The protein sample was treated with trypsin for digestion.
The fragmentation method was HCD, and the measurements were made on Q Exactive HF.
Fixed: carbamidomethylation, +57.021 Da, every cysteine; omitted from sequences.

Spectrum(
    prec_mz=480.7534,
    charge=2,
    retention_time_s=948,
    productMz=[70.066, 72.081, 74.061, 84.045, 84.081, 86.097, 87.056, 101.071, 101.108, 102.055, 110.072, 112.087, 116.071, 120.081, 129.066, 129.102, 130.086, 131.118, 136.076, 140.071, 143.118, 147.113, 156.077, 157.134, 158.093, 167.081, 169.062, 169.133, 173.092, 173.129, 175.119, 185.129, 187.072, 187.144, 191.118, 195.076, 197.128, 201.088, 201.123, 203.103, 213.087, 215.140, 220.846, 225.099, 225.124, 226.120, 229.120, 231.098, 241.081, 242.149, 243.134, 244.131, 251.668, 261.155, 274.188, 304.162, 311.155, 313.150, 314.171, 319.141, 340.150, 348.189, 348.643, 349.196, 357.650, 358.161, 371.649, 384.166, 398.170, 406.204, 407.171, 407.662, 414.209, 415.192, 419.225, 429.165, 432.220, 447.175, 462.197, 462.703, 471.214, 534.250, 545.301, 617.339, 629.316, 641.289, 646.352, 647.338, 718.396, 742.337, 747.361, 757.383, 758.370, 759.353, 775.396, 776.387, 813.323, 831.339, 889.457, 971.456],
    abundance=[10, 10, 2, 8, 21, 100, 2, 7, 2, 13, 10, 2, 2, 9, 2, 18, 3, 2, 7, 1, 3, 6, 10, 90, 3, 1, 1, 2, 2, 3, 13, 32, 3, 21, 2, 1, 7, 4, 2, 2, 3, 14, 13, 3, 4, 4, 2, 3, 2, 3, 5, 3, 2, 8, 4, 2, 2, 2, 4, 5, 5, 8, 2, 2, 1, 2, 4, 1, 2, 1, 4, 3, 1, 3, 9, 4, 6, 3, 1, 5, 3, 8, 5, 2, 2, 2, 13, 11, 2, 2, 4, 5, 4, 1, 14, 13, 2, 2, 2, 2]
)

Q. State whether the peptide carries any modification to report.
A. No, none.

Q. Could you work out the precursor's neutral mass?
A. Multiplying (m/z − 1.00728) by 2 gives a neutral mass of 959.492 Da.

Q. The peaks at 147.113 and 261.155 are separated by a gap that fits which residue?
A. The step is 114.042; asparagine (N) has residue mass 114.043 and matches it.

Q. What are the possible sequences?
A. ALELDASNK - confident

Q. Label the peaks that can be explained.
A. 86.097 (immonium L/I), 157.134 (a2), 185.129 (b2), 84.081 (immonium K-NH3), 129.102 (y1-H2O), 215.140 (int LE-CO), 776.387 (y7), 102.055 (immonium E), 647.338 (y6), 419.225 (y4), 348.189 (y3), 84.045 (immonium E-H2O), 534.250 (y5), 261.155 (y2), 147.113 (y1), 340.150 (int ELD-H2O), 243.134 (int LE), 225.124 (int LE-H2O), 314.171 (b3), 758.370 (y7-H2O), 187.072 (int DA), 244.131 (y2-NH3), 130.086 (y1-NH3), 201.123 (int LD-CO), 358.161 (int ELD), 229.120 (int LD), 87.056 (immonium N), 101.108 (immonium K), 889.457 (y8), 759.353 (y7-NH3)

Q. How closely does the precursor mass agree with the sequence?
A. The m/z calculates to 480.7535, so the error is -0.1 ppm.

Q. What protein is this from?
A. Heat shock protein STI1 (STI1, P15705), residues 100 to 108.